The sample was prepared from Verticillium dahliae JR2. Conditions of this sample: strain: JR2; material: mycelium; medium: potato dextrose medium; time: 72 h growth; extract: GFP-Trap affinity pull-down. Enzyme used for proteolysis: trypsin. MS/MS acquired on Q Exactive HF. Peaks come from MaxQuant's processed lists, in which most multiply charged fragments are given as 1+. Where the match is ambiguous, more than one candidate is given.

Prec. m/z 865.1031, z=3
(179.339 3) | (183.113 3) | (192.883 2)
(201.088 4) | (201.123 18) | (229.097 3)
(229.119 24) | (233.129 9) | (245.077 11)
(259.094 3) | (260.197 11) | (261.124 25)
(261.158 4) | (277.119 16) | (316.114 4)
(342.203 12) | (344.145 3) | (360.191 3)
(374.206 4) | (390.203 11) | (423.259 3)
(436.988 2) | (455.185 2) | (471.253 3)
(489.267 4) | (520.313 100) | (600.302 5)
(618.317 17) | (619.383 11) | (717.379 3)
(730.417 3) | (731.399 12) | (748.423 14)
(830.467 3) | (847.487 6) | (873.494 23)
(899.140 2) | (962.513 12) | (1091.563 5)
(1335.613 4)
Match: EVIFEIVAEDLDEEDVEVPYIK
Estimated probability: 90%
Elemental formula: C118H181N23O42
Error: +5.4 ppm
Backbone bonds with an ion: 14 of 21
Neutral mass: 2592.287 Da
Residues whose order the peaks leave open: E1-V2, A8-E13, I21-K22
Peaks accounted for:
m/z 260.197: y2
m/z 423.259: y3
m/z 520.313: y4
m/z 619.383: y5
m/z 748.423: y6
m/z 847.487: y7
m/z 962.513: y8
m/z 1091.563: y9
m/z 229.119: b2
m/z 342.203: b3
m/z 489.267: b4
m/z 618.317: b5
m/z 731.399: b6
m/z 830.467: b7
m/z 730.417: y6-18
m/z 600.302: b5-18
m/z 201.123: a2
m/z 201.088: int AE
m/z 233.129: int PY-28
m/z 245.077: int ED
m/z 259.094: int EE
m/z 261.124: int PY
m/z 261.158: int IF
m/z 277.119: int FE
m/z 316.114: int AED
m/z 344.145: int DLD
m/z 360.191: int VPY
m/z 374.206: int PYI
m/z 390.203: int IFE